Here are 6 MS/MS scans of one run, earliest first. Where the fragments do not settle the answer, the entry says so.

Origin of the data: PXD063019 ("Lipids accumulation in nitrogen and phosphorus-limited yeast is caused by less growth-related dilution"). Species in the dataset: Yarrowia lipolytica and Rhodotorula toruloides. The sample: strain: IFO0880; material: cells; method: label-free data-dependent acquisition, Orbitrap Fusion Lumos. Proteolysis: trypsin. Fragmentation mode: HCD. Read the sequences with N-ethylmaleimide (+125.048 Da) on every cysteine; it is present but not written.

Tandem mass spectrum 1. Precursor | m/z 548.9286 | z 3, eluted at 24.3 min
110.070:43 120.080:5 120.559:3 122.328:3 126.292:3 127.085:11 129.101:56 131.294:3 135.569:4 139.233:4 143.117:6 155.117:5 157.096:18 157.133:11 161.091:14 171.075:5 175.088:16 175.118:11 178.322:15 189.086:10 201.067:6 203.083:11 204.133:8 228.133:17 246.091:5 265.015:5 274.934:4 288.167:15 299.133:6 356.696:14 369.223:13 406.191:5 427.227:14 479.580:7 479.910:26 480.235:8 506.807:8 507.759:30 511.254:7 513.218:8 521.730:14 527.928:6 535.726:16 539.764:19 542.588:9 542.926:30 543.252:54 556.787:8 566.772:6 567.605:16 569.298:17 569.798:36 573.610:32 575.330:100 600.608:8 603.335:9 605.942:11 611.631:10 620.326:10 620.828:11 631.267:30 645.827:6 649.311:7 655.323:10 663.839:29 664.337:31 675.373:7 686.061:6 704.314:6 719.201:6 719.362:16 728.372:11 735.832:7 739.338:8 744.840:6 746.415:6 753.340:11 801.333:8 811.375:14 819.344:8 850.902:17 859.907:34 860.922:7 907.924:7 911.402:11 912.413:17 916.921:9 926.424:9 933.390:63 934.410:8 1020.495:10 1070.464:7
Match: REETDTSNHPLW(kyn)R
Estimated confidence: highly likely
PTMs: oxidation to kynurenine on W12
Backbone bonds with an ion: 6 of 12
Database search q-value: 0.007
Observed mass: 1643.764 Da
Peak identities: 110.070 [immonium H], 175.118 [y1], 288.167 [y4²⁺], 356.696 [y5²⁺], 507.759 [y8²⁺], 535.726 [b9²⁺], 542.926 [precursor-H2O³⁺], 543.252 [precursor-NH3³⁺], 575.330 [y4], 631.267 [b5], 735.832 [b12²⁺], 744.840 [y12²⁺], 801.333 [b7-H2O], 819.344 [b7], 933.390 [b8]

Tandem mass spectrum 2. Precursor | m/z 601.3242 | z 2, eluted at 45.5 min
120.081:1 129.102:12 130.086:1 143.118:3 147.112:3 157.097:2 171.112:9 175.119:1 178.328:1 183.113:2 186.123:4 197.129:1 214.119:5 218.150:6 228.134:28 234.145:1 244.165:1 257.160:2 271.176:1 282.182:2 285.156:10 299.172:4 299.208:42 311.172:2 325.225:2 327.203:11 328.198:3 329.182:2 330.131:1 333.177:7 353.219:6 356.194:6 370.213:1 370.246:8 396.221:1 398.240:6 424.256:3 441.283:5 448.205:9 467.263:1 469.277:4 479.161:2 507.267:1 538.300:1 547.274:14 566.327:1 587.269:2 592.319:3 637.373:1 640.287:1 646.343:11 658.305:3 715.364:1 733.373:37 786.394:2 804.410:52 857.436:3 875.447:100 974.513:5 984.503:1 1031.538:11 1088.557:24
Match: LGGVAASVVDDAK
Estimated confidence: almost certain
PTMs: none
Backbone bonds with an ion: 12 of 12
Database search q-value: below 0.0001
Observed mass: 1200.634 Da
Peptide ends: one end was not made by the enzyme
Peak identities: 129.102 [y1-H2O], 130.086 [y1-NH3], 143.118 [a2], 147.112 [y1], 157.097 [internal GV], 171.112 [b2], 214.119 [internal GGV], 218.150 [y2], 228.134 [b3], 285.156 [internal GGVA], 299.172 [internal GVAA], 299.208 [a4], 327.203 [b4], 329.182 [internal VAAS], 330.131 [internal VDD], 333.177 [y3], 370.246 [a5], 398.240 [b5], 441.283 [a6], 448.205 [y4], 469.277 [b6], 507.267 [y11-H2O²⁺], 538.300 [b7-H2O], 547.274 [y5], 592.319 [precursor-H2O²⁺], 637.373 [b8-H2O], 646.343 [y6], 715.364 [y7-H2O], 733.373 [y7], 786.394 [y8-H2O], 804.410 [y8], 857.436 [y9-H2O], 875.447 [y9], 974.513 [y10], 984.503 [b11], 1031.538 [y11], 1088.557 [y12]

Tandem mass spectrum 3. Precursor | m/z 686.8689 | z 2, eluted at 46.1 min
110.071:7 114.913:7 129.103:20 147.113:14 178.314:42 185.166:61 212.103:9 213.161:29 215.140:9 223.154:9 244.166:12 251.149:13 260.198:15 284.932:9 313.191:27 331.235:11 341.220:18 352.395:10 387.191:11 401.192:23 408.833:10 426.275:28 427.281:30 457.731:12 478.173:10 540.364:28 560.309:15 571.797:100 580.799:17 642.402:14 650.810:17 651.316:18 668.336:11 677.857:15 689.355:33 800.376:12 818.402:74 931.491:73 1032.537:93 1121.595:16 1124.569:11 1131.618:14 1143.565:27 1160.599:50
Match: LVQTLEENDALK
Estimated confidence: almost certain
PTMs: none
Backbone bonds with an ion: 9 of 11
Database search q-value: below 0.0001
Observed mass: 1371.723 Da
Peptide ends: one end was not made by the enzyme
Peak identities: 129.103 [y1-H2O], 147.113 [y1], 185.166 [a2], 213.161 [b2], 215.140 [internal TL], 260.198 [y2], 331.235 [y3], 341.220 [b3], 401.192 [y7-NH3²⁺], 457.731 [y8-NH3²⁺], 560.309 [y5], 571.797 [y10-H2O²⁺], 580.799 [y10²⁺], 677.857 [precursor-H2O²⁺], 689.355 [y6], 800.376 [y7-H2O], 818.402 [y7], 931.491 [y8], 1032.537 [y9], 1143.565 [y10-NH3], 1160.599 [y10]

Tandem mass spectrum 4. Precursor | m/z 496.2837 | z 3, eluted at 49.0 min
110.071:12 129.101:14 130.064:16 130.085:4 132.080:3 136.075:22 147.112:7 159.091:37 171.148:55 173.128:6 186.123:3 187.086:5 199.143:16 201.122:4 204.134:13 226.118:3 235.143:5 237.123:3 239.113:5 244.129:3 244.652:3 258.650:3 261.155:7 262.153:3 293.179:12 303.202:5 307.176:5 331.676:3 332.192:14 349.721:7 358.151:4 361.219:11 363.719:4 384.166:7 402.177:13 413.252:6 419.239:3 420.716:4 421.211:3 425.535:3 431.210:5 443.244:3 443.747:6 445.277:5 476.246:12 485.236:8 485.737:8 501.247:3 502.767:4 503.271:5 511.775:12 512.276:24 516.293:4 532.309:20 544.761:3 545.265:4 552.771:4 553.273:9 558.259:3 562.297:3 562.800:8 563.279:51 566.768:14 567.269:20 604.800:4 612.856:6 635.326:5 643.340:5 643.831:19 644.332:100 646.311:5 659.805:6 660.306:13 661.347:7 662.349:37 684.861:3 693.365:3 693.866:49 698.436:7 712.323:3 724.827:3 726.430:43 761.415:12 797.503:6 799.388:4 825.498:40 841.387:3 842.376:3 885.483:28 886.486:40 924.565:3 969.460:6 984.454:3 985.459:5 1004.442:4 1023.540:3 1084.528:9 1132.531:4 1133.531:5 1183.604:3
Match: YVRPPIVVSDVSR
Estimated confidence: almost certain
PTMs: none
Backbone bonds with an ion: 10 of 12
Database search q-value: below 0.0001
Observed mass: 1485.829 Da
Peak identities: 136.075 [immonium Y], 235.143 [a2], 258.650 [b4²⁺], 262.153 [y2], 307.176 [b5²⁺], 331.676 [y6²⁺], 361.219 [y3], 363.719 [b6²⁺], 413.252 [b7²⁺], 419.239 [b3], 476.246 [y4], 516.293 [b4], 545.265 [y5-H2O], 563.279 [y5], 612.856 [y11²⁺], 644.332 [y6-H2O], 662.349 [y6], 698.436 [a6], 726.430 [b6], 761.415 [y7], 797.503 [a7], 825.498 [b7], 924.565 [b8]

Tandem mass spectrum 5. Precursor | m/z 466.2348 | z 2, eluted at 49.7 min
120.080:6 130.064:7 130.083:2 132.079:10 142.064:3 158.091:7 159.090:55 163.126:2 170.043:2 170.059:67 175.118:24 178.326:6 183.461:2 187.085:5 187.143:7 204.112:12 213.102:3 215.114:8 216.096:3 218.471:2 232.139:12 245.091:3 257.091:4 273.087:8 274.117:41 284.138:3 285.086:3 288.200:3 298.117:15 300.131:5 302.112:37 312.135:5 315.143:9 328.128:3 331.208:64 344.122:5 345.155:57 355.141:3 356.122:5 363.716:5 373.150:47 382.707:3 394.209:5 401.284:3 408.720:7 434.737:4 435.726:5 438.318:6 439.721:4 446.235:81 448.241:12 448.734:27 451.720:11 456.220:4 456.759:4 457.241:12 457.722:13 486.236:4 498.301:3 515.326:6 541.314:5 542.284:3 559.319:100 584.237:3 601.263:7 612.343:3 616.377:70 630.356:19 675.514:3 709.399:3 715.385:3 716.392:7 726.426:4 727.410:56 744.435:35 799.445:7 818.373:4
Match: GD(-h2o)FAIDVGR
Estimated confidence: highly likely
PTMs: dehydration on D2
Backbone bonds with an ion: 6 of 8
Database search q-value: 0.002
Observed mass: 930.455 Da
Peak identities: 120.080 [immonium F], 158.091 [y1-NH3], 175.118 [y1], 215.114 [y2-NH3], 232.139 [y2], 245.091 [internal D(-h2o)F], 274.117 [a3], 302.112 [b3], 331.208 [y3], 345.155 [a4], 355.141 [b4-H2O], 373.150 [b4], 446.235 [y4], 457.722 [precursor-NH3²⁺], 486.236 [b5], 541.314 [y5-H2O], 559.319 [y5], 601.263 [b6], 612.343 [y6-H2O], 630.356 [y6]

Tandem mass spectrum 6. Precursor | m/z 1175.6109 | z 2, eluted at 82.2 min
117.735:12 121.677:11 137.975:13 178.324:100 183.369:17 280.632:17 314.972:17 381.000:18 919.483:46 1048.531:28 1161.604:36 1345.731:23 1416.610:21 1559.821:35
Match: SFASPTSIDVALLEGGSTQLQTK
Estimated confidence: about even
Observed mass: 2349.207 Da
Peak identities: 919.483 [y9], 1048.531 [y10], 1161.604 [y11], 1345.731 [y13], 1559.821 [y15]